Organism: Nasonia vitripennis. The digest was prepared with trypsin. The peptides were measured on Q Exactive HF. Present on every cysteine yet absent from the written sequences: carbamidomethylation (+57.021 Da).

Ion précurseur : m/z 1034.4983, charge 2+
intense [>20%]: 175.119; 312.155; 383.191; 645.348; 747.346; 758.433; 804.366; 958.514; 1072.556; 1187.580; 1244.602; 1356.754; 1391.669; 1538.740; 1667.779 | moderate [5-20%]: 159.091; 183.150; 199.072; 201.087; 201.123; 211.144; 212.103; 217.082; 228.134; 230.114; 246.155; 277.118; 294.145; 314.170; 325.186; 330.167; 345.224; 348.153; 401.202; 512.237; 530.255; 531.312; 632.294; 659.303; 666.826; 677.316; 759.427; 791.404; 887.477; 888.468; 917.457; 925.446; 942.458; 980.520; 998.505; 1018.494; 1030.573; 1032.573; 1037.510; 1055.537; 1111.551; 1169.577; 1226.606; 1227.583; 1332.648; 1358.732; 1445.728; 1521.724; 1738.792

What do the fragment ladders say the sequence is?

Precursor at m/z 1034.4983 and 2+, hence neutral mass 2066.982 Da.

With water plus a proton (19.018) as the starting point, the y ladder from the C-terminus reads:
y1 175.119: +156.101 = R
y2 246.155: +71.036 = A
y3 345.224: +99.069 = V
y5 645.348: +300.124 = maybe H + Y, or N + W; order not shown
y6 758.433: +113.085 = L/I
y7 887.477: +129.044 = E
y8 958.514: +71.037 = A
y9 1072.556: +114.042 = N
y10 1187.580: +115.024 = D
y11 1244.602: +57.022 = G
y12 1391.669: +147.067 = F
y13 1538.740: +147.071 = F
y14 1667.779: +129.039 = E
End of the y ladder to MH+: 400.21 = a gap, not read here

b ladder from the N-terminus, baseline proton = 1.007:
b2 217.082: +216.075 = maybe D + T, or E + S; order not shown
b3 330.167: +113.085 = L/I
b4 401.202: +71.035 = A
b6 677.316: +276.114 = maybe E + F; order not shown

From these steps alone: <gap 216.075>LAEFFGDNAEL<gap 300.124>VAR. Any L could be I.

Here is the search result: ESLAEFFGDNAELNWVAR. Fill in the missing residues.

- ES: calculated 216.075, observed 216.075
- NW: calculated 300.122, observed 300.124
Its calculated mass is 2066.970 Da, and the precursor gives 2066.982.

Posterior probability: 90%
What each peak is:
* 159.091 = imm. W
* 175.119 = y_1
* 199.072 = b_2-H2O
* 201.087 = int AE
* 201.123 = int SL
* 217.082 = b_2
* 228.134 = int LN
* 246.155 = y_2
* 277.118 = int EF
* 312.155 = b_3-H2O
* 314.170 = int LAE
* 330.167 = b_3
* 345.224 = y_3
* 348.153 = int AEF
* 383.191 = b_4-H2O
* 401.202 = b_4
* 512.237 = b_5-H2O
* 645.348 = y_5
* 659.303 = b_6-H2O
* 677.316 = b_6
* 758.433 = y_6
* 887.477 = y_7
* 917.457 = y_16-H2O++
* 958.514 = y_8
* 1055.537 = y_9-NH3
* 1072.556 = y_9
* 1169.577 = y_10-H2O
* 1187.580 = y_10
* 1226.606 = y_11-H2O
* 1227.583 = y_11-NH3
* 1244.602 = y_11
* 1391.669 = y_12
* 1521.724 = y_13-NH3
* 1538.740 = y_13
* 1667.779 = y_14